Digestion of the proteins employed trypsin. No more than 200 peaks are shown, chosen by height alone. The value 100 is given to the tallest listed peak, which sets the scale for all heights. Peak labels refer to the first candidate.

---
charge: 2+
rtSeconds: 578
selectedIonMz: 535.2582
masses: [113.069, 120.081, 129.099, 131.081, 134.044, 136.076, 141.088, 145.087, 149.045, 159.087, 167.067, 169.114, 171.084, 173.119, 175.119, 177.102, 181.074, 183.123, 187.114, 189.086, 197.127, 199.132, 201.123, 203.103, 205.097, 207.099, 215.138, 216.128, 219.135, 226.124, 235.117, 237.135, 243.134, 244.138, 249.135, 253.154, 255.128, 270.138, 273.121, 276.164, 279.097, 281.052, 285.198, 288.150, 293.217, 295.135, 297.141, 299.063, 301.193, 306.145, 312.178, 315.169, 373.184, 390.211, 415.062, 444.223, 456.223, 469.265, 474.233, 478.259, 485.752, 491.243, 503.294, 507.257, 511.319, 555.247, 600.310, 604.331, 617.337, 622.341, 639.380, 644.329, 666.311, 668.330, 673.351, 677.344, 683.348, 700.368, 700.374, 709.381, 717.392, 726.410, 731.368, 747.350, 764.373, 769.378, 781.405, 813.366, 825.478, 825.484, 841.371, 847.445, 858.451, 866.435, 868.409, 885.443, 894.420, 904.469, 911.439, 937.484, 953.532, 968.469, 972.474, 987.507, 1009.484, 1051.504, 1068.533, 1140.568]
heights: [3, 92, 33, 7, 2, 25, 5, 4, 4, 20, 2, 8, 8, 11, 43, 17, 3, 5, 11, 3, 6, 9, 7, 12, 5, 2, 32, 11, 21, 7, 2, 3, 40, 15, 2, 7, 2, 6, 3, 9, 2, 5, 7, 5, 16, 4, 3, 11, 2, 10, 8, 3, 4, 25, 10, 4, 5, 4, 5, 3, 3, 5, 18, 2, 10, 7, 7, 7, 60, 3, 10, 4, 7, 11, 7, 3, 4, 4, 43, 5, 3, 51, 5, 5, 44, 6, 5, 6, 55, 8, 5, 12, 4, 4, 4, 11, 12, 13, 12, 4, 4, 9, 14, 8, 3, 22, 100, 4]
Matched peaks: 175.119 [y1]; 276.164 [y2]; 390.211 [y3]; 503.294 [y4]; 617.337 [y5]; 764.373 [y6]; 911.439 [y7]; 456.223 [y7++]; 968.469 [y8]; 306.145 [b3]; 373.184 [y3-NH3]; 600.310 [y5-NH3]; 700.374 [y6-CH4SO]; 747.350 [y6-NH3]; 847.445 [y7-CH4SO]; 894.420 [y7-NH3]; 904.469 [y8-CH4SO]; 131.081 [a2]; 120.081 [imm F]
Sequence: TGFM(ox)NLNTR (prob. 99%)
Modified residues: oxidation on M4; Molecular formula: C44H72N14O15S; Precursor mass error: -0.4 ppm; Backbone bonds with an ion: 8 of 8; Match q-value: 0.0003